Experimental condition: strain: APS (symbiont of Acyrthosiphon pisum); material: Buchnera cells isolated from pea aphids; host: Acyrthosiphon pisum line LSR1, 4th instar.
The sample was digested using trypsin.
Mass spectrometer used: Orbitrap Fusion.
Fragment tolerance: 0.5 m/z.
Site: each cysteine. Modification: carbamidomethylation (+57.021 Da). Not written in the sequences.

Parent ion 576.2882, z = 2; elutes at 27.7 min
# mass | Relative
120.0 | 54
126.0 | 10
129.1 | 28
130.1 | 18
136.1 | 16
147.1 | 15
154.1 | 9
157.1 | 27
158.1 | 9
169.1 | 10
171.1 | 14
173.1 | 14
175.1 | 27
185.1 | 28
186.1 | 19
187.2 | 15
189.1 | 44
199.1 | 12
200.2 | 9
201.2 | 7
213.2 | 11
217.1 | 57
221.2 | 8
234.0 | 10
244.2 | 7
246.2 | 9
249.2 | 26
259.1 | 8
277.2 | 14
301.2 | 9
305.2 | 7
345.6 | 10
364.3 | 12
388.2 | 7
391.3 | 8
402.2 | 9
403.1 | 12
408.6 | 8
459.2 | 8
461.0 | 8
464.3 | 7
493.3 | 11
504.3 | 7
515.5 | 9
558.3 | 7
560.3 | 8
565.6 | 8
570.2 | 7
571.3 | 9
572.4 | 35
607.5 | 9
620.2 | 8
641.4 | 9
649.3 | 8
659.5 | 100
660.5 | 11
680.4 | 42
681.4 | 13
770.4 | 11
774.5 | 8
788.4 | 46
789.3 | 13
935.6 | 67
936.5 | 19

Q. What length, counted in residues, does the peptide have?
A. It contains 10 residues.

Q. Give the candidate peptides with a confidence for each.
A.
- SEFESGINIR: 0.99

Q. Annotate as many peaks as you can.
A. 659.5 is y6; 935.6 is y8; 217.1 is b2; 120.0 is imm F; 788.4 is y7; 189.1 is a2; 572.4 is y5; 175.1 is y1; 157.1 is y1-H2O; 936.5 is y8 M+1; 789.3 is y7 M+1; 199.1 is b2-H2O; 364.3 is b3; 660.5 is y6 M+1; 770.4 is y7-H2O; 493.3 is b4; 515.5 is y4; 641.4 is y6-H2O; 402.2 is y3

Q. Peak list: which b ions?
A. b2, b3 and b4.

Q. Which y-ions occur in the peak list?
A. y1, y3, y4, y5, y6, y7 and y8.